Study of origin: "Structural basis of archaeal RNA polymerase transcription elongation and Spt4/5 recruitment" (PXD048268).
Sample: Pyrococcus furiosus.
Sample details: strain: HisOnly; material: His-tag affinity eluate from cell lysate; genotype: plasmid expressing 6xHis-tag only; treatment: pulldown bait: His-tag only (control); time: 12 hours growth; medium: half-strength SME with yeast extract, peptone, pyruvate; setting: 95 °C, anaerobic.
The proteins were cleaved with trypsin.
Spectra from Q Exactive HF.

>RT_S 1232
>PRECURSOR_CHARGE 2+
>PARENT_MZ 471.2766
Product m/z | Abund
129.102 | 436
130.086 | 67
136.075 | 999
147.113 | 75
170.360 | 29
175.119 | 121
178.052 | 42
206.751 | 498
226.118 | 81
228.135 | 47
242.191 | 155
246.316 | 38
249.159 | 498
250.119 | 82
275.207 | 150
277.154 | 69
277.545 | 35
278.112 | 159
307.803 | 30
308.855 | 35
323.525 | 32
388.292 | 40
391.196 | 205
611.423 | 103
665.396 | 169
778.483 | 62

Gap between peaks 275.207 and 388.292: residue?
Peak-to-peak difference 113.085; matches leucine or isoleucine (L/I), residue mass 113.084.

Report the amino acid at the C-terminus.
The residue is lysine (K).

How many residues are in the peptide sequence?
Number of residues: 7.

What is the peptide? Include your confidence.
YINYLKK
Confidence: firm, 99%

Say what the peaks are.
147.113 is y1, 275.207 is y2, 388.292 is y3, 665.396 is y5, 778.483 is y6, 277.154 is b2, 391.196 is b3, 129.102 is y1-H2O, 130.086 is y1-NH3, 249.159 is a2, 228.135 is internal IN, 250.119 is internal NY-CO, 278.112 is internal NY, 136.075 is immonium Y

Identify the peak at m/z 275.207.
The signal at m/z 275.207 corresponds to y2, namely the last 2 residues (KK), charge 1+.

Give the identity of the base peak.
The m/z 136.075 peak is immonium Y, meaning the immonium ion of tyrosine.